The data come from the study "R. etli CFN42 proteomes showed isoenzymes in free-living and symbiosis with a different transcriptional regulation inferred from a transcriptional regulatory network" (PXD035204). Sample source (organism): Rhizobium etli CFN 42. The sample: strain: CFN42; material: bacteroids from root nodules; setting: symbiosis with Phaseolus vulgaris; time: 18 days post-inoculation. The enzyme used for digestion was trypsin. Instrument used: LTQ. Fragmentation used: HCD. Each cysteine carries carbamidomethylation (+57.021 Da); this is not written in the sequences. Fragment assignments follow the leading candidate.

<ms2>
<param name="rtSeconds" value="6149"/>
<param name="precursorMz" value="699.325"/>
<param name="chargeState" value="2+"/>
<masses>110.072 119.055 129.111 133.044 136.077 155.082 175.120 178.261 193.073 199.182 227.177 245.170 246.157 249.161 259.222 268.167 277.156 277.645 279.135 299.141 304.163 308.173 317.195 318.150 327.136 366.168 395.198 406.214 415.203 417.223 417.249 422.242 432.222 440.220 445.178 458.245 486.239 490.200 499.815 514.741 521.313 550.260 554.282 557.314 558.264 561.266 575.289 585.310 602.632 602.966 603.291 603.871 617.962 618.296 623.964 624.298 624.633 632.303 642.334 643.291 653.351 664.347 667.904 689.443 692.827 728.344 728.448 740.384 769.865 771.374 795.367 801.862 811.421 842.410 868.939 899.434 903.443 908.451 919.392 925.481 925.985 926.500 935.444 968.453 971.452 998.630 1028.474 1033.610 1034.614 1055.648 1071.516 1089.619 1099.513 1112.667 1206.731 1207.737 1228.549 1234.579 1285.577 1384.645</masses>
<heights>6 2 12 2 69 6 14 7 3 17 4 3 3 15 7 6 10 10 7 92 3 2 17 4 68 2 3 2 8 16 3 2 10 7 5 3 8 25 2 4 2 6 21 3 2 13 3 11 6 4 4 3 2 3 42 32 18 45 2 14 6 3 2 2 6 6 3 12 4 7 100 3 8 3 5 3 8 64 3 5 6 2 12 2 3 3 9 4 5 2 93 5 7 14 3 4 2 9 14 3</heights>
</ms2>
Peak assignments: 136.077 [Y immonium], 175.120 [y1], 246.157 [y2], 249.161 [YL-28 internal], 277.156 [YL internal], 299.141 [a2], 317.195 [y3], 327.136 [b2], 432.222 [y4], 440.220 [YYL internal], 490.200 [b3], 561.266 [y5], 632.303 [y6], 795.367 [y7], 908.451 [y8], 1071.516 [y9], 1234.579 [y10]
Peptide call: YYYLYAEDAAR [confident]
Explained intensity: 55%
Bond coverage: 10 of 10
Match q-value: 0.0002
From protein: Hypothetical conserved membrane protein (RHE_CH03543, Q2K4D7)
Location: 90-100
Organism: Rhizobium etli
Residues the ladder does not order: none